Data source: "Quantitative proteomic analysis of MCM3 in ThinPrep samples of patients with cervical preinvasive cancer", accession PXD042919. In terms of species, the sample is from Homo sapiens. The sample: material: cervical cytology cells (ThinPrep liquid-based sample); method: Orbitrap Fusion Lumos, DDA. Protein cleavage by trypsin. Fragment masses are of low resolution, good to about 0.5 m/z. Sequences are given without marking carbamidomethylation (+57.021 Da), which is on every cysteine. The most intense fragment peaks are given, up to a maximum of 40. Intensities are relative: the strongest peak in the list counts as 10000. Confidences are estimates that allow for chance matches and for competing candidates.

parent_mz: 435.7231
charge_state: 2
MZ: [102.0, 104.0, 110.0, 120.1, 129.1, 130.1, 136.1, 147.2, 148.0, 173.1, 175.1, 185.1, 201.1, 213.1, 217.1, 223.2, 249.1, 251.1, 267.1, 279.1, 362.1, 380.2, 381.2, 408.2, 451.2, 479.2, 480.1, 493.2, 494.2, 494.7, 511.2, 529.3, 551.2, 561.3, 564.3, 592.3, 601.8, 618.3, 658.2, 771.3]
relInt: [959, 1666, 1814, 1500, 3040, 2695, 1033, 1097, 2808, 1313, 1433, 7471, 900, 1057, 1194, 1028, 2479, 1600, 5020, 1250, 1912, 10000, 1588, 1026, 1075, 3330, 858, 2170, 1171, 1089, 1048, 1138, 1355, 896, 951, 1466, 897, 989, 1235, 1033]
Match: VIEHIME, probability 99%
Error: -0.0 ppm; Share of listed intensity explained: 36%; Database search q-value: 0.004; Protein: Protein S100-A9 (S100A9, P06702); Protein positions: 58-64; Taxon: Homo sapiens; Cleavage: one end was not made by the enzyme; Stretches of unproven order: none
Explained peaks:
148.0  y1
279.1  y2
529.3  y4
658.2  y5
771.3  y6
213.1  b2
479.2  b4
592.3  b5
511.2  y4-H2O
185.1  a2
451.2  a4
104.0  immonium M
110.0  immonium H
480.1  b4 M+1